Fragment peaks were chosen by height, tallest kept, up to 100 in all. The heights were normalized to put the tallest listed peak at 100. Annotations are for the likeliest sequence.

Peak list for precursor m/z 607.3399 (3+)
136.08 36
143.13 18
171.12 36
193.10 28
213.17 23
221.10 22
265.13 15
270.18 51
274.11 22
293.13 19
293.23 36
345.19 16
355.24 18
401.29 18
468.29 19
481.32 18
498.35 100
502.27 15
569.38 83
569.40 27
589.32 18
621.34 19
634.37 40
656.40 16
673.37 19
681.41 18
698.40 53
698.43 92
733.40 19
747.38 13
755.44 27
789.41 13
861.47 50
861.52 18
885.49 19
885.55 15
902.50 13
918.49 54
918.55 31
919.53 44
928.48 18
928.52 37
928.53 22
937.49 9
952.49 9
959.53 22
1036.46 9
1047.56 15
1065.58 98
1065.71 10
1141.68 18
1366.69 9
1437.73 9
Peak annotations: {"171.12": "b2", "270.18": "b3", "401.29": "y3", "481.32": "y4-NH3", "498.35": "y4", "569.38": "y5", "681.41": "y6-NH3", "698.43": "y6", "755.44": "b8", "861.47": "y7", "902.50": "b9", "918.49": "y8", "959.53": "b10", "1047.56": "y9-H2O", "1065.58": "y9", "1366.69": "y12", "1437.73": "y13"}
Top candidate: AVVLASDVFGYEAPLLR [almost certain, 99%]
Mods: none; Elemental formula: C85H134N20O24; Monoisotopic mass: 1818.9880 Da; Explained intensity: 48%; Backbone bonds with an ion: 11 of 16; Stretches of unproven order: A1-V2, S6-V8, L15-R17

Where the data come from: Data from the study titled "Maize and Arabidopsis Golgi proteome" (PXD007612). Species listed for the study: Arabidopsis thaliana and Zea mays. The study compares the proteomes of ER and Golgi membranes isolated by flotation centrifugation from etiolated maize coleoptiles and young Arabidopsis leaves, focusing on cell wall synthesis enzymes. Maize Golgi membranes were further separated by free-flow electrophoresis into fractions to examine how the proteins are distributed across them. The peptides result from digestion with trypsin. Acquired on TripleTOF 5600.